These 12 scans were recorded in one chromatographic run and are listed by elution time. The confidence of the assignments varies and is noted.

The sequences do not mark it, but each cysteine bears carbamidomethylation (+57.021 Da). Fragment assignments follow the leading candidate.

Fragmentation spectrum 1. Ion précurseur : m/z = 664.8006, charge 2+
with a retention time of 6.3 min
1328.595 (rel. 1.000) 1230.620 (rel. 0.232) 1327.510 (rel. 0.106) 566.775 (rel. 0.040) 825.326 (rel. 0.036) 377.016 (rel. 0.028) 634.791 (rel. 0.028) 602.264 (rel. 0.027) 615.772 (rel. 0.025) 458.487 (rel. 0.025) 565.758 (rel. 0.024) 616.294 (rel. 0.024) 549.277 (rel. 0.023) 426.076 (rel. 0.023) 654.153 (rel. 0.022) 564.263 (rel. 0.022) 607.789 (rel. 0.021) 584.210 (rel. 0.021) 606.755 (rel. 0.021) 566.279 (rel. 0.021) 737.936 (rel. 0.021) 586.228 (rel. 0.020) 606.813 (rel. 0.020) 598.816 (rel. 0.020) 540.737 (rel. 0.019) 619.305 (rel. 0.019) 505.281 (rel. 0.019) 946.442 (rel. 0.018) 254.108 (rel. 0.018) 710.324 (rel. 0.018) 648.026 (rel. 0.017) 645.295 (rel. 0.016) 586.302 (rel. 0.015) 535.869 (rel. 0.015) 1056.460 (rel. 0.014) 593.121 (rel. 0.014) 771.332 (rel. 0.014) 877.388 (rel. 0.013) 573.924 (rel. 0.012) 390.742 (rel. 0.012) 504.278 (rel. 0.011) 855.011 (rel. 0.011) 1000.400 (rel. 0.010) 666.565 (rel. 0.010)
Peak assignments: 504.28 is y4; 619.31 is y5; 877.39 is y8; 825.33 is b7; 1328.60 is precursor
Peptide: KRS(ph)GNSDSIER (favoured) / KRSGNS(ph)DSIER (outside chance)
Observed mass: 1327.587 Da

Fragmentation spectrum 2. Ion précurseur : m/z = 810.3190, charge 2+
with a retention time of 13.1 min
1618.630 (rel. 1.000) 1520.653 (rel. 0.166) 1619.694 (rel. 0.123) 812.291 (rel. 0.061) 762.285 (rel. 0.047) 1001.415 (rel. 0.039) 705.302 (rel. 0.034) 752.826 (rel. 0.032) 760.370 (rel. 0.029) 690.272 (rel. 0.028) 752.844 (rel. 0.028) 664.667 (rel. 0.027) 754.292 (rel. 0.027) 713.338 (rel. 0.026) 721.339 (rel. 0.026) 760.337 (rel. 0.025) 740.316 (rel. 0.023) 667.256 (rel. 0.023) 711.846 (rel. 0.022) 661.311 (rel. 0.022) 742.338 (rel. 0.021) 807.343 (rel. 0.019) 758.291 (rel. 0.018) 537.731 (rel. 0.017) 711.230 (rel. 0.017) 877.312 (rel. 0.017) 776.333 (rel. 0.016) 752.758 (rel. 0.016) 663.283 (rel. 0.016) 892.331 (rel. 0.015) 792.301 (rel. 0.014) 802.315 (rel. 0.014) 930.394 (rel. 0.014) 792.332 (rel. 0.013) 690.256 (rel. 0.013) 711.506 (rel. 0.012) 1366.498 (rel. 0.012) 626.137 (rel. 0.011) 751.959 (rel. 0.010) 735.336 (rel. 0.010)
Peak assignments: 930.39 is y8; 1001.42 is y9; 690.26 is b6; 892.33 is b8; 1366.50 is y12-NH3
Peptide: HVTS(ph)NASDSESSYR (uncertain) / HVT(ph)SNASDSESSYR (outside chance)
Observed mass: 1618.623 Da

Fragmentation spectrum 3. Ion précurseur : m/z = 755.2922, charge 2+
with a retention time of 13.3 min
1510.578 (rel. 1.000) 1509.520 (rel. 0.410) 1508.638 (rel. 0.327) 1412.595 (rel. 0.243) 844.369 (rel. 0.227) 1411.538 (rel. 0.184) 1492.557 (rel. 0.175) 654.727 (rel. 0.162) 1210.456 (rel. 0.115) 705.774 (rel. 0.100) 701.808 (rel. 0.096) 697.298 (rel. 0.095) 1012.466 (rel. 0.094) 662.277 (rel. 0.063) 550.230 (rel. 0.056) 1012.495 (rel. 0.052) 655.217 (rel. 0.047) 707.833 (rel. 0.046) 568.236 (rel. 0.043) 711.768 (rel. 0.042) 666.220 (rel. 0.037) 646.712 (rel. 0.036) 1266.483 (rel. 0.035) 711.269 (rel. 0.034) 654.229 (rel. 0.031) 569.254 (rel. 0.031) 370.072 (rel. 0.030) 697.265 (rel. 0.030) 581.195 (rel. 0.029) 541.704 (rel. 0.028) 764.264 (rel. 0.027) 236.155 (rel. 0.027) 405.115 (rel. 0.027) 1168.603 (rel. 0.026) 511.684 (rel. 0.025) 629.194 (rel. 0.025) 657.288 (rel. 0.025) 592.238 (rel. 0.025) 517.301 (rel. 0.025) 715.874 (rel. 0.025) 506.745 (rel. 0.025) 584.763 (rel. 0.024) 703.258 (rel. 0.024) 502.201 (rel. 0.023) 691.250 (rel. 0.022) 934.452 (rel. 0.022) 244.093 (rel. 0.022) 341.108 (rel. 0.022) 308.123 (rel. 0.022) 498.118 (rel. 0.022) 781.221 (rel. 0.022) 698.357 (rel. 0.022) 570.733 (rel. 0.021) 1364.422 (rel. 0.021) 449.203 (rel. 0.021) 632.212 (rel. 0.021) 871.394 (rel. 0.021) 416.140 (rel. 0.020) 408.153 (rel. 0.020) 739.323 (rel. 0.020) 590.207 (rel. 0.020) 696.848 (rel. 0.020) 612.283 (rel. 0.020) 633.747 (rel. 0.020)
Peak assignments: 844.37 is y8; 1012.47 is y10; 1266.48 is y12; 633.75 is y12++; 244.09 is b2; 498.12 is b4; 666.22 is b6; 449.20 is y9-H2O++; 584.76 is y12-H3PO4++; 568.24 is b6-H3PO4
Peptide: NESS(ph)PAPPDSDADK (uncertain) / NES(ph)SPAPPDSDADK (outside chance)
Observed mass: 1508.570 Da

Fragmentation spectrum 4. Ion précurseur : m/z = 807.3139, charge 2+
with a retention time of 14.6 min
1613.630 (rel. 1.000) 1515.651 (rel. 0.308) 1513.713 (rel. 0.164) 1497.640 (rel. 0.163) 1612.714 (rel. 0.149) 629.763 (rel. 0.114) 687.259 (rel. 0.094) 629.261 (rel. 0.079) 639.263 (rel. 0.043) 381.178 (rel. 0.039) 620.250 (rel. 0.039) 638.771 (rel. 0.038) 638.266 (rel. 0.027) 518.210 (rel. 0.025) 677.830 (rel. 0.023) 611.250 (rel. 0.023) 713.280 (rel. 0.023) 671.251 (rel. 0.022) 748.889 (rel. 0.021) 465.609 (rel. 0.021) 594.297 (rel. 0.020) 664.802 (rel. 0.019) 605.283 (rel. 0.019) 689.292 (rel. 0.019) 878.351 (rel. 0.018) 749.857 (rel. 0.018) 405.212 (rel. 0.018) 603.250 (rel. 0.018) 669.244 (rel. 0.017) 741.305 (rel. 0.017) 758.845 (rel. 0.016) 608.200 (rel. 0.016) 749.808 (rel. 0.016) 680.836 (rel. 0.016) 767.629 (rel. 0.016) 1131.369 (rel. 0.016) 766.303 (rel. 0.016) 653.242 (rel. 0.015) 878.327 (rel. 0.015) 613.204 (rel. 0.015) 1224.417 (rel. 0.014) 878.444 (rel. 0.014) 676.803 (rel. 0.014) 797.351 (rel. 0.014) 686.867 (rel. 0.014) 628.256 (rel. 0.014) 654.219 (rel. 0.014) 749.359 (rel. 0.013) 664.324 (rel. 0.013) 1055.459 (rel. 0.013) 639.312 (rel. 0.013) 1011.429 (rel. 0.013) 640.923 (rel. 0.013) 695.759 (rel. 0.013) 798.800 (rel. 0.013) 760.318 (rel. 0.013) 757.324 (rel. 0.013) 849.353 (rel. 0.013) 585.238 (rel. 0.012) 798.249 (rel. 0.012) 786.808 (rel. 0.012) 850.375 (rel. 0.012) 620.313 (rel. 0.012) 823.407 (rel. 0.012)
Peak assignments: 620.25 is y5; 878.33 is y7; 608.20 is b5; 1224.42 is b10; 381.18 is b4-H3PO4; 1011.43 is b9-H3PO4; 798.80 is precursor-NH3++; 1613.63 is precursor
Peptide: (pyro)-QISS(ph)EKEEDDNEK (uncertain) / (pyro)-QIS(ph)SEKEEDDNEK (uncertain)
Observed mass: 1612.613 Da

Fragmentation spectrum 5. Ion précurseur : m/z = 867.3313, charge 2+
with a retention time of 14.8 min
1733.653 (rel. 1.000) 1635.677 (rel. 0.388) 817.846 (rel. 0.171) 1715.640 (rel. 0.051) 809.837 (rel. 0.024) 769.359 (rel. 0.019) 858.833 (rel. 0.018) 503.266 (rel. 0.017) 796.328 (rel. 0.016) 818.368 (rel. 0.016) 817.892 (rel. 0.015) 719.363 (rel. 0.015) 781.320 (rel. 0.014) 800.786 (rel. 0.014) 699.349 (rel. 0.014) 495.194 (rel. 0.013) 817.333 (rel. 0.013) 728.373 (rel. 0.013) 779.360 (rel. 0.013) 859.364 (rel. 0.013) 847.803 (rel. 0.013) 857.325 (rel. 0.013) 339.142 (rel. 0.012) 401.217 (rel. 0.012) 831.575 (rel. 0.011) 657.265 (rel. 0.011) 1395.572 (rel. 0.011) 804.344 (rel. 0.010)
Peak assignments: 401.22 is y3; 339.14 is b3; 657.27 is b7; 699.35 is y6-H3PO4; 495.19 is b5-H2O; 858.83 is precursor-NH3++; 1733.65 is precursor
Peptide: HSNSSSGS(ph)LTNT(ph)PER (outside chance) / HSNSS(ph)SGSLTNT(ph)PER (outside chance) / HSNS(ph)SSGSLTNT(ph)PER (outside chance) / HSNSSSGS(ph)LT(ph)NTPER (outside chance)
Observed mass: 1732.648 Da

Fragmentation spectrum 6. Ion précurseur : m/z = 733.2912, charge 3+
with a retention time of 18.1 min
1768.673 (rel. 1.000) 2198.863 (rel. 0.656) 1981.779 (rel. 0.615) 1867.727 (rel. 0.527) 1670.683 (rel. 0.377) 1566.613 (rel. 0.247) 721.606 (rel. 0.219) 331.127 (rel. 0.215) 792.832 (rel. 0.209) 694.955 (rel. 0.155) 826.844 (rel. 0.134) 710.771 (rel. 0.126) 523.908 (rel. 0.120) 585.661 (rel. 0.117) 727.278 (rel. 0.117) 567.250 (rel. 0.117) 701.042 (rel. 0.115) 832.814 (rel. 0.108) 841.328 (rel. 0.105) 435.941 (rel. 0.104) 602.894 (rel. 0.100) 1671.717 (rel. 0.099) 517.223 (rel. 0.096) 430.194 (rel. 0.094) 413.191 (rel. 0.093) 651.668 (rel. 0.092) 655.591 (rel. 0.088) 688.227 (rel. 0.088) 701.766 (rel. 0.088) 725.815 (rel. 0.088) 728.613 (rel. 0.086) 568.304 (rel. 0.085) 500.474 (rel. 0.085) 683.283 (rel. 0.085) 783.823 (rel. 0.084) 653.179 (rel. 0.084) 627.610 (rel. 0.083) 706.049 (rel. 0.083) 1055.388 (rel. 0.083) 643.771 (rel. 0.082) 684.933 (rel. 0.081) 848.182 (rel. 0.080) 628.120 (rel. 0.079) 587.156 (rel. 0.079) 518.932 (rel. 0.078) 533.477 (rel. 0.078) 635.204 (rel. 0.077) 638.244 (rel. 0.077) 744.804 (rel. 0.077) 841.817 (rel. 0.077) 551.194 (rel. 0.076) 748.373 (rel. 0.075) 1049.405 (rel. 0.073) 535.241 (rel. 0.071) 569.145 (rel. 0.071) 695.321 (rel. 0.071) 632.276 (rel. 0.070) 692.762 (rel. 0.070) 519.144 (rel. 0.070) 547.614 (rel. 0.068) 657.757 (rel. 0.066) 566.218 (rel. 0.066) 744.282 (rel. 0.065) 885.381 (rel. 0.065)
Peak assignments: 1566.61 is y13; 841.33 is y14++; 1768.67 is y15; 1867.73 is y16; 1981.78 is y17; 331.13 is b3; 430.19 is b4; 517.22 is b5; 657.76 is y11-H2O++; 701.77 is y12-NH3++; 832.81 is y14-NH3++; 1670.68 is y15-H3PO4; 885.38 is y16-H3PO4++; 727.28 is precursor-H2O+++
Peptide: TDNVSDFSESSDSENS(ph)NKR (outside chance) / TDNVSDFSESSDS(ph)ENSNKR (outside chance) / TDNVSDFSES(ph)SDSENSNKR (outside chance) / TDNVSDFSESS(ph)DSENSNKR (outside chance)
Observed mass: 2196.852 Da

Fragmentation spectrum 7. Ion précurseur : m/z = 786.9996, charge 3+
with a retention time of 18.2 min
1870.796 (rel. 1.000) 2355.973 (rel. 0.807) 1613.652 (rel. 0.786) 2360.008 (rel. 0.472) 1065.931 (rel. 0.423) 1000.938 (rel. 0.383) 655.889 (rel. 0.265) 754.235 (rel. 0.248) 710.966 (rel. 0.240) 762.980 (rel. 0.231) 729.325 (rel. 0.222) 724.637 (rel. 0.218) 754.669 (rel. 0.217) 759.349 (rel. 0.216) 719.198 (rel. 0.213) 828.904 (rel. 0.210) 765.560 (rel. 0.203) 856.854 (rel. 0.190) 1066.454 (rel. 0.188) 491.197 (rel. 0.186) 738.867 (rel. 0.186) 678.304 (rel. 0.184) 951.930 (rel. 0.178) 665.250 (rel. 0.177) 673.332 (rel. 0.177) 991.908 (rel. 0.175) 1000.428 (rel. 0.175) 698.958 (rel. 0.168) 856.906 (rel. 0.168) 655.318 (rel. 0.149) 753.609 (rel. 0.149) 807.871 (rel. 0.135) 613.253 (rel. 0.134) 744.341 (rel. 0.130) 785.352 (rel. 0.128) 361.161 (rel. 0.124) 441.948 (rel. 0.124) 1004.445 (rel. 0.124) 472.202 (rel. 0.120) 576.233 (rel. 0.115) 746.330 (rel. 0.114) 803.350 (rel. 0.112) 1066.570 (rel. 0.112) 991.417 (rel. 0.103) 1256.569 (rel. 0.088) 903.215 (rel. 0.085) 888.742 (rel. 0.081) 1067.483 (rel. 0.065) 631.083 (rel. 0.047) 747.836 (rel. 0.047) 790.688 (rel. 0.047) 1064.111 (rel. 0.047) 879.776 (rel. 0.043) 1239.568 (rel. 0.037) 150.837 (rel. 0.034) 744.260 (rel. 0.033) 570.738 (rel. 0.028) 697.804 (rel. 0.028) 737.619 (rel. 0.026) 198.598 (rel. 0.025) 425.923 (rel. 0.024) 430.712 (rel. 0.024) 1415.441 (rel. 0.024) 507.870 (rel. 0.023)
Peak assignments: 1613.65 is y15; 856.85 is y16++; 1870.80 is y18; 1000.43 is y19++; 1065.93 is y20++; 710.97 is y20+++; 576.23 is b5; 746.33 is b7; 803.35 is b8; 1004.45 is b10; 678.30 is y5-H2O; 807.87 is y16-H3PO4++; 991.42 is y19-H2O++; 991.91 is y19-NH3++; 785.35 is b8-H2O; 1000.94 is y19++ isotope
Peptide: EVMESAVGNSSGSGQNEES(ph)PRK (probable)
Elemental formula: C89H148N29O42PS | Observed mass: 2357.977 Da | Residues the ladder does not order: E1-V2, N9-S10, S11-K22

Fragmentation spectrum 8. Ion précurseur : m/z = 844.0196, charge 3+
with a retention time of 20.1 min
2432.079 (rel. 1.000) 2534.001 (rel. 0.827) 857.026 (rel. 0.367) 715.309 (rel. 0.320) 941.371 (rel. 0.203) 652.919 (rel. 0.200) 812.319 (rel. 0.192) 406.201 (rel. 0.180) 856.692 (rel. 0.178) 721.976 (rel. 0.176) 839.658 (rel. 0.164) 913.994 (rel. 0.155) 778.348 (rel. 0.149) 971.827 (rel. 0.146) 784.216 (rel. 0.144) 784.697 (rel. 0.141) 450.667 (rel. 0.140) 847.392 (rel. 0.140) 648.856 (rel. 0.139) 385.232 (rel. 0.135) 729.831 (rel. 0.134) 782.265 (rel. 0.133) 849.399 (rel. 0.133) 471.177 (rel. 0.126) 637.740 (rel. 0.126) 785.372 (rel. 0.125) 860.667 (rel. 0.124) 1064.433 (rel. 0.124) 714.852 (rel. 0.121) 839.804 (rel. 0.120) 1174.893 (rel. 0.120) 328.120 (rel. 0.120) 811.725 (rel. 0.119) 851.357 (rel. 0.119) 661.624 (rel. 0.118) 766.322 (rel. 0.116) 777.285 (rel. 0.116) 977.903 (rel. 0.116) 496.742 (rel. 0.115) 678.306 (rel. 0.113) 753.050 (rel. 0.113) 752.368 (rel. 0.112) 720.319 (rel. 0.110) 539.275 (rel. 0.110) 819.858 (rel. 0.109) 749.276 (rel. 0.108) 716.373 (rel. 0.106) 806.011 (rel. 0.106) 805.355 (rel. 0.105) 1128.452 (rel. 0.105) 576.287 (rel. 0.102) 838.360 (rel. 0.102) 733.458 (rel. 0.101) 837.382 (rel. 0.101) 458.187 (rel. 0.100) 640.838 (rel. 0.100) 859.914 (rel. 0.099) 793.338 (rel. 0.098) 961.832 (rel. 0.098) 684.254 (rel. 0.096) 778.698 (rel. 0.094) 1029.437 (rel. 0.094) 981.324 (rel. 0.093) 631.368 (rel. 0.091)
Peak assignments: 847.39 is y7; 941.37 is y16++; 720.32 is b7; 539.28 is b10++; 715.31 is b13++; 782.27 is y13-H2O++; 793.34 is b15-H3PO4++
Peptide: FSSQQAATKQS(ph)NAS(ph)SDVEVEEK (outside chance) / FSSQQAATKQS(ph)NASS(ph)DVEVEEK (outside chance) / FSSQQAATKQSNAS(ph)S(ph)DVEVEEK (outside chance) / FSSQQAAT(ph)KQSNAS(ph)SDVEVEEK (outside chance)
Observed mass: 2529.037 Da

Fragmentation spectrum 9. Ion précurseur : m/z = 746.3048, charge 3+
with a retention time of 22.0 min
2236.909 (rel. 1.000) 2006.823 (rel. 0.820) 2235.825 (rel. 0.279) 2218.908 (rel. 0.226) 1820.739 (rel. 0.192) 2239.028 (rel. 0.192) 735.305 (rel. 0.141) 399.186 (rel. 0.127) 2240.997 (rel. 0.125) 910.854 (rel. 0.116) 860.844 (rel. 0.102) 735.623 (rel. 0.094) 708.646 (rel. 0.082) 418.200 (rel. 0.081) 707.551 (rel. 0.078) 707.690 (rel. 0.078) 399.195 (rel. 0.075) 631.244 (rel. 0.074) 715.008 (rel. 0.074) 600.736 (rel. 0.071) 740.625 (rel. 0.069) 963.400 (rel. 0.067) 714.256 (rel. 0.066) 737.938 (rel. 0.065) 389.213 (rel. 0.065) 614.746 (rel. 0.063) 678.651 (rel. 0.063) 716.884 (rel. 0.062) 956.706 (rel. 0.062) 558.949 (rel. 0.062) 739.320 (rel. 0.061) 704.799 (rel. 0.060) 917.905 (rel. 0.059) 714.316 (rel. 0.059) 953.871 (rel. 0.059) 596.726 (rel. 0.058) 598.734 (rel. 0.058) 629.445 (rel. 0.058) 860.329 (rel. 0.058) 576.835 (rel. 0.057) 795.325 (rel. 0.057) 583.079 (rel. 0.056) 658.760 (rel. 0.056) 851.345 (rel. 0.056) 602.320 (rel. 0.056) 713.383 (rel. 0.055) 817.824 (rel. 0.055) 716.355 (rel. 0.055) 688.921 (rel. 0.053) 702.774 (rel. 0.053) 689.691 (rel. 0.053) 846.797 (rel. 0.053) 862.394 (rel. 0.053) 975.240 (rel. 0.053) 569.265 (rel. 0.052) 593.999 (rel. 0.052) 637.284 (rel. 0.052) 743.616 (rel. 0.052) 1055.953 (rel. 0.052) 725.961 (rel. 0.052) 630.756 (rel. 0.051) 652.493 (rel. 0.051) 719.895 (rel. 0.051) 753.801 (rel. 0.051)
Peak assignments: 630.76 is y11++; 860.33 is y16++; 1820.74 is y17; 910.85 is y17++; 2006.82 is y19; 953.87 is b18++; 739.32 is y14-H3PO4++; 851.35 is y16-H2O++; 399.19 is b4-H2O; 740.63 is precursor-NH3+++; 2236.91 is precursor
Peptide: TESVTSGPMSPEGS(ph)PSKS(ph)PSK (outside chance) / TESVTSGPMSPEGS(ph)PS(ph)KSPSK (outside chance) / TESVTSGPMSPEGSPS(ph)KS(ph)PSK (outside chance) / TESVTSGPMSPEGSPSKS(ph)PS(ph)K (outside chance)
Observed mass: 2235.893 Da

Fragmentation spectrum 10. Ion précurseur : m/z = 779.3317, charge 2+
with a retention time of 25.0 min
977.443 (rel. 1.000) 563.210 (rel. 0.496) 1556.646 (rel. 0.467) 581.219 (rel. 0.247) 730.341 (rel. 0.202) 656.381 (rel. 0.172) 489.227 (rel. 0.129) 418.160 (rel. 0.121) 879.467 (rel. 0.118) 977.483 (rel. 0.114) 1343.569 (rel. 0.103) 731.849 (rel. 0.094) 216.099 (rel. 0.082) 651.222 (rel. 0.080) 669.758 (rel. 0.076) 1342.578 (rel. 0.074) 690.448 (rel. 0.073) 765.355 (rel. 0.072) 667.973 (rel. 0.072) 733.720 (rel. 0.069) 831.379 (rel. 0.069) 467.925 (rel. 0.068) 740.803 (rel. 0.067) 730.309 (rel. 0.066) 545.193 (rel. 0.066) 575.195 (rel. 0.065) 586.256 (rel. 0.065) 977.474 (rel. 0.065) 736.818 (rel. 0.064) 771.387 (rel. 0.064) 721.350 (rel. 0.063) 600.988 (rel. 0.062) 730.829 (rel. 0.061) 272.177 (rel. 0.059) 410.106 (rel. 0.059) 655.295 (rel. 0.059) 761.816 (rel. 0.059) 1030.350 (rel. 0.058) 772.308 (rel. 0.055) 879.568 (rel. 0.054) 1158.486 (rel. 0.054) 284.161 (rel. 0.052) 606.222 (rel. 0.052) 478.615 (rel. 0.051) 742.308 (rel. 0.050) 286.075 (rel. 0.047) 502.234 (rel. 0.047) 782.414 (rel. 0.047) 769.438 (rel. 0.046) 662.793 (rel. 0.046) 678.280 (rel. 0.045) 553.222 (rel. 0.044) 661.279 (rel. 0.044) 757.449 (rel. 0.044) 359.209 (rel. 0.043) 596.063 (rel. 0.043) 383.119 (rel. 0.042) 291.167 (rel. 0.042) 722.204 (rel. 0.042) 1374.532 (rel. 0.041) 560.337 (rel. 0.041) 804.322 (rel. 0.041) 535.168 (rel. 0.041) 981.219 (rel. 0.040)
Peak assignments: 272.18 is y2; 359.21 is y3; 656.38 is y6; 977.44 is y9; 489.23 is y9++; 1342.58 is y12; 216.10 is b2; 418.16 is b4; 581.22 is b5; 678.28 is b6; 782.41 is y8-H3PO4; 879.47 is y9-H3PO4; 662.79 is y12-H2O++; 563.21 is b5-H2O; 804.32 is b8-H3PO4; 730.34 is precursor-H3PO4++
Peptide: SQDSYPGS(ph)PSLSPR (probable)
Elemental formula: C62H97N18O27P | Observed mass: 1556.649 Da | Residues the ladder does not order: S1-Q2, D3-S4, G7-S8, P9-L11, P13-R14

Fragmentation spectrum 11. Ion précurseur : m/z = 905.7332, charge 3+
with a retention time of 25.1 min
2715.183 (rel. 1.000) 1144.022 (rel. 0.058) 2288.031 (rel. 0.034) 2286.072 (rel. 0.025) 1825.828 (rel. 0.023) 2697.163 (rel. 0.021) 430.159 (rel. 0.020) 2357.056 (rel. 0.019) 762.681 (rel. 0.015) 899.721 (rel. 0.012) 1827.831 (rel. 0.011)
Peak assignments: 1825.83 is y17; 2286.07 is y21; 2357.06 is y22; 430.16 is b5; 899.72 is precursor-H2O+++; 2715.18 is precursor
Peptide: GEGDAPFSEPGTTSTQRPSS(ph)PETATK (outside chance) / GEGDAPFSEPGTTSTQRPS(ph)SPETATK (outside chance) / GEGDAPFSEPGTTS(ph)TQRPSSPETATK (outside chance)
Observed mass: 2714.178 Da

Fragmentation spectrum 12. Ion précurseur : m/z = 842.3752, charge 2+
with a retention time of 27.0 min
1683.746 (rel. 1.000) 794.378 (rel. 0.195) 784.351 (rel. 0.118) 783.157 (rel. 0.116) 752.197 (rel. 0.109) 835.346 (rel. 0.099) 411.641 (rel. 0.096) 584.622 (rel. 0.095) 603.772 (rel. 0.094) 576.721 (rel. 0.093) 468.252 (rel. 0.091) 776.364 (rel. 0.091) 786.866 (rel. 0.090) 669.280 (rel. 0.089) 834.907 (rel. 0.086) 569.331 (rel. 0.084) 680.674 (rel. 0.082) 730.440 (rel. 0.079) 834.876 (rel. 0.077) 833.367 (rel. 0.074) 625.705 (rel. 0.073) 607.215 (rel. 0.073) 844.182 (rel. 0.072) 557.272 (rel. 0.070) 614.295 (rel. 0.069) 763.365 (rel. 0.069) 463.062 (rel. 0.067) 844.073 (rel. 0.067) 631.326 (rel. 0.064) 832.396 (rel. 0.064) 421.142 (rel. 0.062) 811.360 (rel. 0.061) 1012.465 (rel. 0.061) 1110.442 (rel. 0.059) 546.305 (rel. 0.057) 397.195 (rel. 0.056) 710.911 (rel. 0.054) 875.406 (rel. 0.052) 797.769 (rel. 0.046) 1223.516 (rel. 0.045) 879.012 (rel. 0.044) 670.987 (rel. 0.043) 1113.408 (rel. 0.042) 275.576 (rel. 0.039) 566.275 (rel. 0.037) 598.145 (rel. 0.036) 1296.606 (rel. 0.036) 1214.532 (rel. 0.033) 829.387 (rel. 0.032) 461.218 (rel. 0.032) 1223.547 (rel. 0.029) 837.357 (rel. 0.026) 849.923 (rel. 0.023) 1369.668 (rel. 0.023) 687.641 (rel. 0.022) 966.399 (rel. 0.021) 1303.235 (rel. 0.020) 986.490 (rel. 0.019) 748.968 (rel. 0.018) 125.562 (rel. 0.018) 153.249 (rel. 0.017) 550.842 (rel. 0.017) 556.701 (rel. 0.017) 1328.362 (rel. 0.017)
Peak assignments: 837.36 is y7; 966.40 is y8; 1110.44 is y10; 1223.55 is y11; 461.22 is b4; 631.33 is b6; 1012.47 is y10-H3PO4; 557.27 is b5-NH3; 614.30 is b6-NH3; 829.39 is b8-H2O; 833.37 is precursor-H2O++; 1683.75 is precursor
Peptide: QGQFLGSETS(ph)PAPER (favoured) / QGQFLGSET(ph)SPAPER (outside chance)
Observed mass: 1682.736 Da

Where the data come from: Sample from Homo sapiens. Conditions of this sample: strain: HEK293T; material: cell lysate; extract: TiO2 phosphopeptide enrichment; genotype: GFP only (control). The proteins were cleaved with trypsin.